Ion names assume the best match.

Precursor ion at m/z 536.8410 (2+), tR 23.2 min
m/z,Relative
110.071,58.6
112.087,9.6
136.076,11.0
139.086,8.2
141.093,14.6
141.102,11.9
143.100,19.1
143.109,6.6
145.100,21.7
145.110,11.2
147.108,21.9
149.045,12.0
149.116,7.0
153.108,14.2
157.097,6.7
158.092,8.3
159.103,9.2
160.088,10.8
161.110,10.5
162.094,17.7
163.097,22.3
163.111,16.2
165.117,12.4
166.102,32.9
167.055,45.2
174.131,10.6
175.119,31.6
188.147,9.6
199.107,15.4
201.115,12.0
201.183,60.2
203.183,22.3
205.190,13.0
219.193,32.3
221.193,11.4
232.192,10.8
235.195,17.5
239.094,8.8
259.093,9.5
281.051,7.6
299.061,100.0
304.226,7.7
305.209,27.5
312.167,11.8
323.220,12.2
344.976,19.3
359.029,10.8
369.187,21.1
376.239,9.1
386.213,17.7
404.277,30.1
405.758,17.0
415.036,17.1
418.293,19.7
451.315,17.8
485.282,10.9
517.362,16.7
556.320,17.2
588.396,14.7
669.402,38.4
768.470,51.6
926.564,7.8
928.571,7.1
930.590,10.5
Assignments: 112.087 (imm R-NH3); 158.092 (y1-NH3); 175.119 (y1); 305.209 (whole tag); 312.167 (y3-NH3); 369.187 (y4-NH3); 386.213 (y4); 404.277 (b1); 485.282 (y5); 517.362 (b2); 556.320 (y6); 588.396 (b3); 669.402 (y7)
First choice: [iTRAQ8plex]-VLAVGPGR (confidence 99%)
Elemental formula: C41[13C]7H85N14[15N]O12; Calculated mass: 1071.6707 Da; Precursor mass error: -3.1 ppm; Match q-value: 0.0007; Residues whose order the peaks leave open: G5-G7

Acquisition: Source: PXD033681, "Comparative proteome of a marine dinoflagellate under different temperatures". Source species: Prorocentrum donghaiense. Digestion protease: trypsin. Instrument = Q Exactive; fragmentation = HCD.